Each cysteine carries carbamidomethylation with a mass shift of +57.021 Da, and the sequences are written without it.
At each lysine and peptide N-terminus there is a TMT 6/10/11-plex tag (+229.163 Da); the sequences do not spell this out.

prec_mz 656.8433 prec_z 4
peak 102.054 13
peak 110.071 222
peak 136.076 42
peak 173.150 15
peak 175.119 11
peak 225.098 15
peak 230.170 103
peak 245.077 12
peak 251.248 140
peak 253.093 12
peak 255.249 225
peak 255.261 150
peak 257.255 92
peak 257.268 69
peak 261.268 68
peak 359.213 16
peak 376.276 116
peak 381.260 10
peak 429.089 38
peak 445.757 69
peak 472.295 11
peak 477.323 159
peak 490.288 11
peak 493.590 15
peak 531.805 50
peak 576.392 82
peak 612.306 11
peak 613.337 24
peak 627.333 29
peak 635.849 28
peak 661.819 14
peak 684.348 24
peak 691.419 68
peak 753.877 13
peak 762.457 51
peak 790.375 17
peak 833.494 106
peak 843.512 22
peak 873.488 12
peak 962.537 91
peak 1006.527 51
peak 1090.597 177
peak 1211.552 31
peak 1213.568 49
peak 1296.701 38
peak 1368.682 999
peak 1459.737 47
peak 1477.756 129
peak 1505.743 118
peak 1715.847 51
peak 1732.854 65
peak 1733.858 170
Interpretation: MKDEQYDHLDEADVTK
Posterior probability: 99%
Also possible: nothing close
Formula: C105[13C]12H185N24[15N]3O38S; Calculated monoisotopic mass: 2623.3408 Da; Precursor mass error: +1.2 ppm; Matched intensity: 67%; From protein: Heat shock protein 4b (A0A3Q2DAN5); Taxon: Cyprinodon variegatus
Annotation: 376.276 y1, 477.323 y2, 576.392 y3, 691.419 y4, 762.457 y5, 1006.527 y7, 833.494 b3, 962.537 b4, 1090.597 b5, 627.333 b6²⁺, 1368.682 b7, 1505.743 b8, 1733.858 b10, 873.488 y6-H2O, 1715.847 b10-H2O, 1477.756 a8, 225.098 DH-CO internal, 245.077 DE internal, 253.093 DH internal, 102.054 E immonium, 110.071 H immonium, 136.076 Y immonium, 230.170 cleaved tag

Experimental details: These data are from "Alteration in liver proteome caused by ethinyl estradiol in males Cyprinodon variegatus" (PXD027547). Derived from Cyprinodon variegatus. Recorded for this sample: run type: fraction series; material: liver; sex: male; TMT mix: 5 ethinyl estradiol 100 ng/L pools and 5 solvent control (DMSO) pools; time: 7 days exposure. Protein cleavage by trypsin. For these measurements the instrument was LTQ Orbitrap Elite.